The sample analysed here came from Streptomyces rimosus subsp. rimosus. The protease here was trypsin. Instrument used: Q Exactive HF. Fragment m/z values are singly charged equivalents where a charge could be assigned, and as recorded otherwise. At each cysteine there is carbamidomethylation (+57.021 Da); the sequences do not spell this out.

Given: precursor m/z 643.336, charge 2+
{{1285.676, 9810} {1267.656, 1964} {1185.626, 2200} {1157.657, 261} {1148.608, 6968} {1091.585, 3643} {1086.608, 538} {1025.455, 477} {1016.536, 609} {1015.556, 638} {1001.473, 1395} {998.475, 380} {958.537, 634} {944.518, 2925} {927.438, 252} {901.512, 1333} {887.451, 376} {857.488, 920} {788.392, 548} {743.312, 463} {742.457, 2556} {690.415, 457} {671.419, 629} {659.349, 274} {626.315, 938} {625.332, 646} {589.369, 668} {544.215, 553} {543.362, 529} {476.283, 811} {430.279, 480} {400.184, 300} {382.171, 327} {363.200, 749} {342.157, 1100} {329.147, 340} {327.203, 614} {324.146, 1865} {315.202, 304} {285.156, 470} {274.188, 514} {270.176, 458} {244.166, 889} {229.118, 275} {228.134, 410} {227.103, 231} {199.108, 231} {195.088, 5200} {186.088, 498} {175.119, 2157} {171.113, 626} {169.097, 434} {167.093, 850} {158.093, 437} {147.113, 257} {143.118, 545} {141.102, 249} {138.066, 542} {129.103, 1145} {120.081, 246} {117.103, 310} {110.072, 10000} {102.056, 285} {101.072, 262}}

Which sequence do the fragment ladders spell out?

Precursor m/z 643.336, charge 2+, neutral mass 1284.657 Da.

y ions read from the C-terminal end; the starting point is water plus a proton (19.018):
y1 175.119: +156.101 = R
y? 430.279: +255.160 = perhaps R + V (order unknown)
y? 543.362: +113.083 = L/I
y? 671.419: +128.057 = Q
y? 742.457: +71.038 = A
y? 857.488: +115.031 = D
y? 944.518: +87.030 = S
y? 1091.585: +147.067 = F
y? 1148.608: +57.023 = G
Last y ion to MH+: 137.06 = H

Starting from a proton (1.007), the b series reads from the N-terminus:
b2 195.088: +194.081 = perhaps G + H (order unknown)
b3 342.157: +147.069 = F
b5 544.215: +202.058 = perhaps A + M, or D + S (order unknown)
b7 743.312: +199.097 = perhaps A + Q (order unknown)
b9 927.438: +184.126 = perhaps A + L/I (order unknown)
b10 998.475: +71.037 = A
Delta mass, final b ion to full peptide (MH+ minus water): 269.18 = perhaps L/I + R (order unknown)

Joining the ladders at b 927.438 and y 430.279: 71.04 = A
Joining the ladders at b 998.475 and y 175.119: 113.08 = L/I

The peptide matched here is HGFSDAQIAAIR; its mass is calculated as 1284.657 Da. Telling L from I takes more than these masses.

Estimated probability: 99%
Annotated peaks: imm(Q) 101.072, imm(H) 110.072, imm(F) 120.081, y1-NH3 158.093, a2 167.093, y1 175.119, b2 195.088, b3-H2O 324.146, b3 342.157, y4 430.279, y5 543.362, b5 544.215, y6 671.419, y7 742.457, b7 743.312, y8 857.488, b9 927.438, y9 944.518, b10 998.475, y10 1091.585, y11 1148.608